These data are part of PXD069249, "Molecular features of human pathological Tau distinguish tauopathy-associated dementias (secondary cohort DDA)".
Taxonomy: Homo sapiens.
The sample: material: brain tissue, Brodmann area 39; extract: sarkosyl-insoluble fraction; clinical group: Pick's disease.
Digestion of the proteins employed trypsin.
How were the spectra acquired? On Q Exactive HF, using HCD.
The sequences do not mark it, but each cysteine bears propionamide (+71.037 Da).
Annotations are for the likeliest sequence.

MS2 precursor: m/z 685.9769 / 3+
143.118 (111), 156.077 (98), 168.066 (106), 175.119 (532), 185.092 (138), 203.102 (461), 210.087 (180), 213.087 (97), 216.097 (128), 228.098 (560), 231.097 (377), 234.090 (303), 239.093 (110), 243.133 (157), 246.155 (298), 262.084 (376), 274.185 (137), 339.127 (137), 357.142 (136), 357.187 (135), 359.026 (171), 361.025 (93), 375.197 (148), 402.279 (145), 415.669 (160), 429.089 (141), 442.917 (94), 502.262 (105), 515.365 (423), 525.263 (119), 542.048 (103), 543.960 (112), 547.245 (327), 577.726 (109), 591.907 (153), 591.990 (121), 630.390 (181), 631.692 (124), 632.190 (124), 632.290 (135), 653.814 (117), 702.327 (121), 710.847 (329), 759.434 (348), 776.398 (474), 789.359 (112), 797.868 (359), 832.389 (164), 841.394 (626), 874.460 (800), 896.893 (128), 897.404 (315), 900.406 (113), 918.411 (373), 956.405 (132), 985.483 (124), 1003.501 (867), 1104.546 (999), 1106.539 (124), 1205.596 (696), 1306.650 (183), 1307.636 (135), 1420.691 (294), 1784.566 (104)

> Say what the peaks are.
y_9 1104.546, y_8 1003.501, y_7 874.460, y_10 1205.596, y_14(2+) 841.394, b_3-H2O 228.098, y_1 175.119, int. TT 203.102, y_4 515.365, int. TE 231.097, int. SC 262.084, y_13(2+) 797.868, y_6 759.434, y_12(2+) 710.847, y_15-NH3(2+) 897.404, int. SC-CO 234.090, y_12 1420.691, y_11 1306.650, y_5 630.390, y_14-H2O(2+) 832.389, y_3 402.279, int. TT-H2O 185.092, y_2 274.185, b_4-H2O 357.142, int. NT 216.097, y_15-H2O(2+) 896.893, y_8-H2O 985.483, y_12-NH3(2+) 702.327, y_13-NH3(2+) 789.359, y_8(2+) 502.262, int. TE-H2O 213.087

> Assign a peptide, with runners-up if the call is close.
GSTESCNTTTEDEDLKVR
Probability: 0.99

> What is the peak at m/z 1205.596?
Identity of m/z 1205.596: y_10 - the last 10 residues (TTEDEDLKVR), charge 1+.

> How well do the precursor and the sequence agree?
We calculate m/z 685.9760, so the error is +1.3 ppm.

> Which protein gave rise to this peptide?
Isoform 5 of Calcium/calmodulin-dependent protein kinase type II subunit gamma (CAMK2G, Q13555-5), residues 378 to 395.

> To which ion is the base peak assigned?
That peak, m/z 1104.546, is y_9: the last 9 residues (TEDEDLKVR), charge 1+.